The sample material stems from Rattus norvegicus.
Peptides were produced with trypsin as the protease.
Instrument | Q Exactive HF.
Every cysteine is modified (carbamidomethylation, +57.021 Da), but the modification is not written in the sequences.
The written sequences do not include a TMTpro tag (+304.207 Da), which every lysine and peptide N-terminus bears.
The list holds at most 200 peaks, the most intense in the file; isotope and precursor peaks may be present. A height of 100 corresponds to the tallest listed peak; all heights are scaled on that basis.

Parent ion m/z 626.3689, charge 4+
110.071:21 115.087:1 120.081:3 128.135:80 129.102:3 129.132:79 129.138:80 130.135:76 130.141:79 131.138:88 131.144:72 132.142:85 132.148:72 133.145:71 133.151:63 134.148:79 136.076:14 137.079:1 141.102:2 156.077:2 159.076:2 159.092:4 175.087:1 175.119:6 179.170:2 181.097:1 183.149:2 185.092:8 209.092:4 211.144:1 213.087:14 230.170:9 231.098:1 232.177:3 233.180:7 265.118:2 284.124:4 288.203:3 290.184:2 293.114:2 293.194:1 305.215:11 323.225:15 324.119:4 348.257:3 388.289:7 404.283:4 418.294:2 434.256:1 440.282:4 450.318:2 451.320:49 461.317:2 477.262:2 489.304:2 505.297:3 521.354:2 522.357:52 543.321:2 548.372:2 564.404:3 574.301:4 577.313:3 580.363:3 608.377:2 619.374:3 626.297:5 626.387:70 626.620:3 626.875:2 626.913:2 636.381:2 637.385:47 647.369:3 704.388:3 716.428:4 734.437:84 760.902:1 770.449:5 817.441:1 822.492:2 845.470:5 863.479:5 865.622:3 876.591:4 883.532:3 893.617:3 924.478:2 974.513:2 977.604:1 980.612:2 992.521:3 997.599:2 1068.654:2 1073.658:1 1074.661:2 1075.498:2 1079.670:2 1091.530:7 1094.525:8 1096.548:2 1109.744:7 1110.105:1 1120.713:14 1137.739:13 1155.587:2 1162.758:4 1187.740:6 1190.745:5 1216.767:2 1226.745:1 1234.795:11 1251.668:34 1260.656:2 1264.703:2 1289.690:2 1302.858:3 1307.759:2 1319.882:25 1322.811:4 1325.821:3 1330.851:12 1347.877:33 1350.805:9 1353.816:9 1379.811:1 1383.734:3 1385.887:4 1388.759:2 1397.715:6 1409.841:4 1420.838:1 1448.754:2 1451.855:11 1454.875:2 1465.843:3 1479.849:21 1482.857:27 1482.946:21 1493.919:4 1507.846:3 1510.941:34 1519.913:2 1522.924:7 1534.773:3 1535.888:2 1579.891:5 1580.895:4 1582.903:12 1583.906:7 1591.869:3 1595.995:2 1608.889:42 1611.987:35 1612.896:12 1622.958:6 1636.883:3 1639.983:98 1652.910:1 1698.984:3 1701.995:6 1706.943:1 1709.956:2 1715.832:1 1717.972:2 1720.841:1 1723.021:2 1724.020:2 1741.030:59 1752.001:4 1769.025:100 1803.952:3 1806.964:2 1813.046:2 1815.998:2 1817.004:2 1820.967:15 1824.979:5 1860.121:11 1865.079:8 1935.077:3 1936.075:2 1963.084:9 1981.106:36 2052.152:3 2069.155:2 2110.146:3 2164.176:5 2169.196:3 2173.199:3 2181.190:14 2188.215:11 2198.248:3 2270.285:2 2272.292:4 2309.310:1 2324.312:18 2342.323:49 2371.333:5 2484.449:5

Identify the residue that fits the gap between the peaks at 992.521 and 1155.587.
Observed difference: 163.066. Matching residue: tyrosine (Y). Residue mass: 163.063.

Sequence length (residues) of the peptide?
Peptide length = 13 residues.

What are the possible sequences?
RKPFPLYEEPDAK
Estimated confidence: 99%
Alternatives: none

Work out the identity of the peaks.
120.08 [imm(F)]; 128.14 [reporter ion]; 129.13 [reporter ion]; 129.14 [reporter ion]; 130.14 [reporter ion]; 130.14 [reporter ion]; 131.14 [reporter ion]; 131.14 [reporter ion]; 132.14 [reporter ion]; 132.15 [reporter ion]; 133.15 [reporter ion]; 133.15 [reporter ion]; 134.15 [reporter ion]; 136.08 [imm(Y)]; 137.08 [imm(Y) isotope]; 183.15 [int(PL-CO)]; 185.09 [int(PD-CO)]; 211.14 [int(PL)]; 213.09 [int(PD)]; 265.12 [int(YE-CO)]; 284.12 [int(PDA)]; 293.11 [int(YE)]; 305.22 [tag ion]; 451.32 [y(1)]; 461.32 [b(1)]; 522.36 [y(2)]; 619.37 [y(3)-H2O]; 637.39 [y(3)]; 716.43 [y(4)-H2O]; 734.44 [y(4)]; 845.47 [y(5)-H2O]; 863.48 [y(5)]; 865.62 [a(2)]; 876.59 [b(2)-NH3]; 893.62 [b(2)]; 974.51 [y(6)-H2O]; 992.52 [y(6)]; 1109.74 [a(4)]; 1120.71 [b(4)-NH3]; 1137.74 [b(4)]; 1155.59 [y(7)]; 1234.80 [b(5)]; 1319.88 [a(6)]; 1330.85 [b(6)-NH3]; 1347.88 [b(6)]; 1482.95 [a(7)]; 1493.92 [b(7)-NH3]; 1510.94 [b(7)]; 1611.99 [a(8)]; 1622.96 [b(8)-NH3]; 1639.98 [b(8)]; 1741.03 [a(9)]; 1752.00 [b(9)-NH3]; 1769.03 [b(9)]; 1963.08 [b(11)-H2O]; 1981.11 [b(11)]; 2052.15 [b(12)]

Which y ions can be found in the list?
y1, y2, y3, y4, y5, y6 and y7.

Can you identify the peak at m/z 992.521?
At m/z 992.521: y(6), corresponding to the last 6 residues (EEPDAK), charge 1+.

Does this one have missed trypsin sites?
n = 1; after R1.

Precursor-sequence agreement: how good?
Computed m/z 626.3689, giving 0.0 ppm error.